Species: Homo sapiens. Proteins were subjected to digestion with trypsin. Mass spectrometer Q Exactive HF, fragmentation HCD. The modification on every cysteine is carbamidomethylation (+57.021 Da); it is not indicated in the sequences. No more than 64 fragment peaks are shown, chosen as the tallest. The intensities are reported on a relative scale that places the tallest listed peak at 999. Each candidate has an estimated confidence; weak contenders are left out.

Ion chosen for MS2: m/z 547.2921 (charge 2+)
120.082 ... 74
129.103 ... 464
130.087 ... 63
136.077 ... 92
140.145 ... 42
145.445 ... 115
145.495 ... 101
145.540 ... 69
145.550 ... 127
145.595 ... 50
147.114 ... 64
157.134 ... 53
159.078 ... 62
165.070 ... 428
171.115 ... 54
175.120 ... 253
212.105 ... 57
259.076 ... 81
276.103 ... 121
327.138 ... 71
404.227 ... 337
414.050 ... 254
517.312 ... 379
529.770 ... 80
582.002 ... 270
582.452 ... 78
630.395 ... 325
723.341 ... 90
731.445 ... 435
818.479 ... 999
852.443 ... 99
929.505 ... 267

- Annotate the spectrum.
  y1 +R at 175.120 | y4 +SAA at 404.227 | y5 +I at 517.312 | y6 +L at 630.395 | y7 +T at 731.445 | y8 +S at 818.479 | b2 +M[+15.9949]Q at 276.103 | y9-NH3 at 929.505 | b2-CH4SO at 212.105 | b2-NH3 at 259.076 | internal SA at 159.078

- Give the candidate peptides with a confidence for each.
  M[+15.9949]QSTLISAAR
ID confidence: 99%